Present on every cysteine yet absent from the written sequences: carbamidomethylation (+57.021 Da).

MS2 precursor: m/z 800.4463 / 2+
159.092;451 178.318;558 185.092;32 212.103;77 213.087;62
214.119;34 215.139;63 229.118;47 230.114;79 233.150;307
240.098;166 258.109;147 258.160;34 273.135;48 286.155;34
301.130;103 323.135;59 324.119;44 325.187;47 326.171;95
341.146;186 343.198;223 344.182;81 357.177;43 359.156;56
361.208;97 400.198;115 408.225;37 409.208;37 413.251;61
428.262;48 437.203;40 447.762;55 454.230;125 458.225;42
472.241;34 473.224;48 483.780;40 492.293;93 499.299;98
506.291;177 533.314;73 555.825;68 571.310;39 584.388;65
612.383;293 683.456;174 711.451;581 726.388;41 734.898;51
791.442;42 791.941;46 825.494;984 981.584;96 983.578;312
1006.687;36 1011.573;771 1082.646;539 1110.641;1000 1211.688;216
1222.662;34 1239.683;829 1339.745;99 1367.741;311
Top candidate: ARVTALVNWVQ(deam)QTL - 99%
PTMs: deamidation on Q11; Elemental formula: C72H118N20O21; Mass error: +0.0 ppm; Bond coverage: 10 of 13; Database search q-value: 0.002; Precursor neutral mass: 1598.878 Da
Peak labels: 233.150 -> y2 +TL | 361.208 -> y3 +Q | 428.262 -> b4 | 499.299 -> b5 +A | 612.383 -> b6 +L | 711.451 -> b7 +V | 825.494 -> b8 +N | 413.251 -> b8++ | 1011.573 -> b9 +W | 506.291 -> b9++ | 1110.641 -> b10 +V | 555.825 -> b10++ | 1239.683 -> b11 +Q(deam) | 1367.741 -> b12 +Q | 734.898 -> b13++ +T | 215.139 -> y2-H2O | 343.198 -> y3-H2O | 344.182 -> y3-NH3 | 472.241 -> y4-H2O | 473.224 -> y4-NH3 | 571.310 -> y5-H2O | 1222.662 -> b11-NH3 | 726.388 -> b13-NH3++ | 584.388 -> a6 | 683.456 -> a7 | 983.578 -> a9 | 1082.646 -> a10 | 1211.688 -> a11 | 1339.745 -> a12 | 791.442 -> prec-H2O++ | 791.941 -> prec-NH3++ | 212.103 -> QT-H2O internal | 214.119 -> VN internal | 229.118 -> VQ(deam) internal | 230.114 -> QT internal | 258.109 -> Q(deam)Q internal | 258.160 -> WV-CO internal | 273.135 -> NW-CO internal | 286.155 -> WV internal | 301.130 -> NW internal | 341.146 -> Q(deam)QT-H2O internal | 357.177 -> VQ(deam)Q internal | 359.156 -> Q(deam)QT internal | 400.198 -> VNW internal | 458.225 -> VQ(deam)QT internal | 159.092 -> imm(W)

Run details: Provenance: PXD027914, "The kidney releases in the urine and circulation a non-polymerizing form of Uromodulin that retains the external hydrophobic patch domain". Species of origin: Homo sapiens. Sample details: method: Orbitrap Fusion Lumos, chymotrypsin digest, EThcD. The peptides come from proteins digested with chymotrypsin. Fragmentation | HCD.